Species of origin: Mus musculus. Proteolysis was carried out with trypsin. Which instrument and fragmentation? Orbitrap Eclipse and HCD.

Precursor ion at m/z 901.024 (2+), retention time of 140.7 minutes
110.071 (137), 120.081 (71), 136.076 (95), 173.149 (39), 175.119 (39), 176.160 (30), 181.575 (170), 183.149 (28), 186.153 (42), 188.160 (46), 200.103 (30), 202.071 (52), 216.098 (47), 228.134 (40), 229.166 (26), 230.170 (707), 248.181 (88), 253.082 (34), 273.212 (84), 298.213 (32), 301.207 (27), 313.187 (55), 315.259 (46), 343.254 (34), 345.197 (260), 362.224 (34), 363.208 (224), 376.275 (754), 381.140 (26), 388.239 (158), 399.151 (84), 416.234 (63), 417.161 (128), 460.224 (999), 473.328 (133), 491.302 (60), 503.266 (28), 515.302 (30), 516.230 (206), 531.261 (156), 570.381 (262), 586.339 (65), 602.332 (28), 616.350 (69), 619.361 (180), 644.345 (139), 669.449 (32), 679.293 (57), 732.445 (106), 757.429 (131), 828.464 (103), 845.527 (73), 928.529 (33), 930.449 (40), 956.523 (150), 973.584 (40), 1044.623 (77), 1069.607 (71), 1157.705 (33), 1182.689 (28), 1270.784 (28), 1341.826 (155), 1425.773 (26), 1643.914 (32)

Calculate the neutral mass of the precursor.
Using (m/z − 1.00728) × 2, the mass is 1800.033 Da.

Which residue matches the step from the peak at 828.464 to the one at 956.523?
The observed gap, 128.059, agrees with the residue mass of glutamine (Q), 128.059.

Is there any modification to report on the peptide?
Yes, the peptide carries a TMT 6/10/11-plex tag on the N-terminus, deamidation on N2 and a TMT 6/10/11-plex tag on K12.

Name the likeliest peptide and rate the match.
{"[+229.1629]-DN[+0.9840]ALLAQLIQDK[+229.1629]": "confident, 99%"}

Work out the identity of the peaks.
460.224: b2
376.275: y1
230.170: whole tag
345.197: b1
619.361: y3
531.261: b3
1341.826: y10
956.523: b7
644.345: b4
757.429: b5
732.445: y4
828.464: b6
1044.623: y7
845.527: y5
1069.607: b8
616.350: a4
491.302: y2
313.187: int LAQ
973.584: y6
1157.705: y8
928.529: a7
298.213: int ALL
200.103: int AQ
503.266: a3
602.332: y3-NH3
1182.689: b9
1270.784: y9
1425.773: b11